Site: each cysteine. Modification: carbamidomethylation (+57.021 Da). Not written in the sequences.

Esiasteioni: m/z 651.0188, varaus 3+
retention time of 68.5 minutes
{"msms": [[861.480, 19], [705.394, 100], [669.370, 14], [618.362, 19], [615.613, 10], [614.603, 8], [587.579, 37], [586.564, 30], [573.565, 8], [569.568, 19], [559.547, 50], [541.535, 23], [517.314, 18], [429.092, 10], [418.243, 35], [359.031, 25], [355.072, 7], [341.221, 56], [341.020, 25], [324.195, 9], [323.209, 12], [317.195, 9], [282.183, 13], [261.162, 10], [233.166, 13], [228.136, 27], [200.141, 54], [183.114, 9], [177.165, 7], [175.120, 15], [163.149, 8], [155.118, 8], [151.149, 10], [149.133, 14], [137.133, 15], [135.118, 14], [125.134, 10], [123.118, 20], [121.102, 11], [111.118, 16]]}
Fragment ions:
175.120 → y1 +R
317.195 → y3 +AA
418.243 → y4 +T
517.314 → y5 +V
618.362 → y6 +T
705.394 → y7 +S
861.480 → y9 +GV
228.136 → b2 +NL
341.221 → b3 +I
323.209 → b3-H2O
324.195 → b3-NH3
200.141 → a2
233.166 → IF-CO internal
261.162 → IF internal
Match: NLIIFLGDGM[+15.9949]GVSTVTAAR [99%]
Mods: oxidation on M10 | Precursor mass error: +5.2 ppm

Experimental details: Sample origin: Homo sapiens. The peptides come from proteins digested with trypsin. Ion dissociation was performed by HCD.